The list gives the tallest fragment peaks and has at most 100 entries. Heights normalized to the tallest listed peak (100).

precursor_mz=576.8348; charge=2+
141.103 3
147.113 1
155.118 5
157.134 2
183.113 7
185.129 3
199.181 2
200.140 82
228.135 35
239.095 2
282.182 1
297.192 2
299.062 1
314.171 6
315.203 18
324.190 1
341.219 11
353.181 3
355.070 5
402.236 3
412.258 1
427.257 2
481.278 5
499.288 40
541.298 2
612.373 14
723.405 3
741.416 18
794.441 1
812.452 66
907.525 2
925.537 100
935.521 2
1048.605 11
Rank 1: NIIAELPSPAK
Reliability: almost certain, 99%
Monoisotopic mass: 1151.6550 Da
Precursor mass error: +0.0 ppm
Measured neutral mass: 1151.655 Da
Peak labels:
y1	147.113
int IA-28	157.134
int IA	185.129
a2	200.140
b2	228.135
y3-18	297.192
int IAE	314.171
y3	315.203
b3-17	324.190
b3	341.219
int PSPA	353.181
y4	402.236
b4	412.258
int IIAE	427.257
y5-18	481.278
y5	499.288
b5	541.298
y6	612.373
y7-18	723.405
y7	741.416
y8-18	794.441
y8	812.452
y9-18	907.525
y9	925.537
b9	935.521

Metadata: Species in the dataset: Spodoptera frugiperda and Trichoplusia ni. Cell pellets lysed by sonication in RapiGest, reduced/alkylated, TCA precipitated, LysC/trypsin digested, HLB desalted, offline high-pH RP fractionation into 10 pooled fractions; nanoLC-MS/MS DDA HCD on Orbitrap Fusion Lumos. Sample details: strain: High Five; material: cells; extract: tryptic peptides, high pH reversed-phase prefractionated; method: MaxQuant Andromeda peak list, HCD FTMS. Cleavage enzyme: trypsin. Fragment peaks have been charge-reduced to 1+ wherever their charge could be determined.